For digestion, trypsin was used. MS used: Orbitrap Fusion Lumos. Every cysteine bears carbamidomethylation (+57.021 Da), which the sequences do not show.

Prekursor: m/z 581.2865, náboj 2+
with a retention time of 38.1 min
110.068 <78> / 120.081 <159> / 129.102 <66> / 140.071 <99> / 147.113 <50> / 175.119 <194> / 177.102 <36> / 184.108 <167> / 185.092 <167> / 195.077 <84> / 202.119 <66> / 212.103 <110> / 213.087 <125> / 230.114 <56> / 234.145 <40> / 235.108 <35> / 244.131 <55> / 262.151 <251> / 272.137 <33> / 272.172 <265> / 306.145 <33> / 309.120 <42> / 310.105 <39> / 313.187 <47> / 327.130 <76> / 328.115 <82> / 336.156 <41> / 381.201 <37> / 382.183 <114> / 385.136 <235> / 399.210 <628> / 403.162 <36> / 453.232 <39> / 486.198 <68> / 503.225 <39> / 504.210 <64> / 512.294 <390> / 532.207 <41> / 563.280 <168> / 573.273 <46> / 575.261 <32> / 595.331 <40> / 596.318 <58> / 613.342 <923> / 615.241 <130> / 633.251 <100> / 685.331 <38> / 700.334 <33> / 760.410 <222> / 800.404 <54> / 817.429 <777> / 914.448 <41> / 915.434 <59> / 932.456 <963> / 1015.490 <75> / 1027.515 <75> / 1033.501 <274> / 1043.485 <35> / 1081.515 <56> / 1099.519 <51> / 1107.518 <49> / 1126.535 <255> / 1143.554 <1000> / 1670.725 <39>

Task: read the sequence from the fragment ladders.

Neutral precursor mass: 1160.558 Da, from m/z 581.2865 at charge 2+.

y series, read from the C-terminus, starting from water plus a proton (19.018):
y1 175.119: +156.101 = R
y2 262.151: +87.032 = S
y3 399.210: +137.059 = H
y4 512.294: +113.084 = L/I
y5 613.342: +101.048 = T
y6 760.410: +147.068 = F
y7 817.429: +57.019 = G
y8 932.456: +115.027 = D
y9 1033.501: +101.045 = T
From the final y ion to the whole peptide (MH+): 128.06 = Q

Record: peptide QTDGFTIHSR, matched; mass 1160.557 Da, calculated. The steps do not tell L from I, so the letters chosen there are not shown by the ladders.

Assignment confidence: 99%
Peaks accounted for:
  120.081 imm F
  175.119 y1
  202.119 a2
  212.103 b2-H2O
  213.087 b2-NH3
  230.114 b2
  262.151 y2
  306.145 internal-GFT
  327.130 b3-H2O
  328.115 b3-NH3
  381.201 y3-H2O
  382.183 y3-NH3
  385.136 b4-NH3
  399.210 y3
  512.294 y4
  532.207 b5-NH3
  595.331 y5-H2O
  596.318 y5-NH3
  613.342 y5
  633.251 b6-NH3
  760.410 y6
  800.404 y7-NH3
  817.429 y7
  914.448 y8-H2O
  915.434 y8-NH3
  932.456 y8
  1015.490 y9-H2O
  1033.501 y9